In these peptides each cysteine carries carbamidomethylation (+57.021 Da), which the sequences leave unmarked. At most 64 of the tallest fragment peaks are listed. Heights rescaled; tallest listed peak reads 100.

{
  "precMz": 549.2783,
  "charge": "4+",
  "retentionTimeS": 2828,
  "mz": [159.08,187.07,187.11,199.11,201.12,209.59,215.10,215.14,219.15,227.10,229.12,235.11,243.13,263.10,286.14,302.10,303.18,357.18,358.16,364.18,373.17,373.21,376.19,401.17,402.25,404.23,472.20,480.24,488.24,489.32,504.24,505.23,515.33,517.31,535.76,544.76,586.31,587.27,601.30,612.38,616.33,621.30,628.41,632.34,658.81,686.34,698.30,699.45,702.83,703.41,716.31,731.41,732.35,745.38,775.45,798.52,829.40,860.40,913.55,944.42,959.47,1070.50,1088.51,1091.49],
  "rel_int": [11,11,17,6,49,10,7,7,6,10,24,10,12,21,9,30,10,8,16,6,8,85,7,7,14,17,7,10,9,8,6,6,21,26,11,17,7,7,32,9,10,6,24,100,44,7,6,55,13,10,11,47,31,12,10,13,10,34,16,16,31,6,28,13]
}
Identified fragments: 373.21 [y3], 187.11 [y3^2], 488.24 [y4], 616.33 [y5], 745.38 [y6], 860.40 [y7], 959.47 [y8], 480.24 [y8^2], 1088.51 [y9], 544.76 [y9^2], 601.30 [y10^2], 658.81 [y11^2], 732.35 [y12^2], 404.23 [b4], 517.31 [b5], 632.34 [b6], 731.41 [b7], 364.18 [y6-H2O^2], 1070.50 [y9-H2O], 535.76 [y9-H2O^2], 489.32 [a5], 703.41 [a7], 199.11 [PE-CO internal], 201.12 [ID-CO internal], 215.10 [DV internal], 215.14 [IE-CO internal], 227.10 [PE internal], 229.12 [ID internal], 235.11 [FD-CO internal], 243.13 [IE internal], 263.10 [FD internal], 286.14 [GID internal], 357.18 [AGID internal], 358.16 [DIE internal], 376.19 [FDI internal], 505.23 [FDIE internal]
Likeliest peptide: KFAGIDVFDIEVDEKDPEK
Chance of being right: 99%
Elemental formula: C99H152N22O34
Monoisotopic mass: 2193.0841 Da
Share of listed intensity explained: 68%
Cleavages seen: 13 of 18
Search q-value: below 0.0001
Source protein: Malic enzyme (NAD-binding) (maeA, Q0K6Z3)
Neutral mass: 2193.084 Da
Order not shown by the fragments: K1-G4, P17-K19

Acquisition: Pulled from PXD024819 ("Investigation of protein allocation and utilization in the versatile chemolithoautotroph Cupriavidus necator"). This sample is of Cupriavidus necator H16 origin. Experimental condition: strain: H16 (DSM 428); genome: GCA_000009285.2; material: whole cells; setting: chemostat steady state; medium: minimal medium, ammonium limitation (fructose carbon source); dilution rate: 0.20 per hour. The digesting enzyme was trypsin. These are HCD spectra acquired on Q Exactive HF.